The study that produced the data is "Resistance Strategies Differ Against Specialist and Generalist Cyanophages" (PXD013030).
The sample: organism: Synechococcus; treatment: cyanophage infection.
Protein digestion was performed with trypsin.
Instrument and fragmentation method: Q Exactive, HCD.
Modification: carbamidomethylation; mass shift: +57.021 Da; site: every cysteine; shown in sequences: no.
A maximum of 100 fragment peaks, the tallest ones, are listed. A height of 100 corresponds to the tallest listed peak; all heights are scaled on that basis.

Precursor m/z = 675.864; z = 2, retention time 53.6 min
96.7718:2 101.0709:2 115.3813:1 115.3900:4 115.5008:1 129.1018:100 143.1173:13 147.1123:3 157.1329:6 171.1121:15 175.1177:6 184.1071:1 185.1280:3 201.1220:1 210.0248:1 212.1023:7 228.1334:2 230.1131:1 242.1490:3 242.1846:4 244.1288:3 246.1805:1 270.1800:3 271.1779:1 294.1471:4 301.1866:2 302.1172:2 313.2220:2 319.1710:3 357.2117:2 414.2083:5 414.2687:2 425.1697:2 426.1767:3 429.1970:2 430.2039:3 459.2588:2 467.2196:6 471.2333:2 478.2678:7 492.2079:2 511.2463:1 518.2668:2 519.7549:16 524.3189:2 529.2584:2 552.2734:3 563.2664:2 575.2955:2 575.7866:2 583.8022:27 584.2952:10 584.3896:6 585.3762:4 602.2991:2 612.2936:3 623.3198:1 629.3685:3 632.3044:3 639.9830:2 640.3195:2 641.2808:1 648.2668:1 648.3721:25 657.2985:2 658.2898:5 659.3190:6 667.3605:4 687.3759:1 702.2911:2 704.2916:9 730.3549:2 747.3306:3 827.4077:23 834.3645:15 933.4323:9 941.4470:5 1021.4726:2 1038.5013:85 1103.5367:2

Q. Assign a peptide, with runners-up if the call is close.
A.
1. ALKPNPAGNANQR (almost certain)

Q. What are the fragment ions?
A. imm Q = 101.07, a2+ = 157.13, y1+ = 175.12, b2+ = 185.13, b3+ = 313.22, y8++ = 414.21, y9++ = 471.23, y10-NH3++ = 511.25, y10++ = 519.75, b5+ = 524.32, y11++ = 583.80, y5+ = 602.30, y6+ = 659.32, y7+ = 730.35, y8+ = 827.41, y9+ = 941.45, y10-NH3+ = 1021.47, y10+ = 1038.50

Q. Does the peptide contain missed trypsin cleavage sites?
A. No, none.

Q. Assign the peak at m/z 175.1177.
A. m/z 175.1177: y1+, the last residue (R), charge 1+.

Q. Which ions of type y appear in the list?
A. y1, y5, y6, y7, y8, y9, y10 and y11.

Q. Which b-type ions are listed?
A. b2, b3 and b5.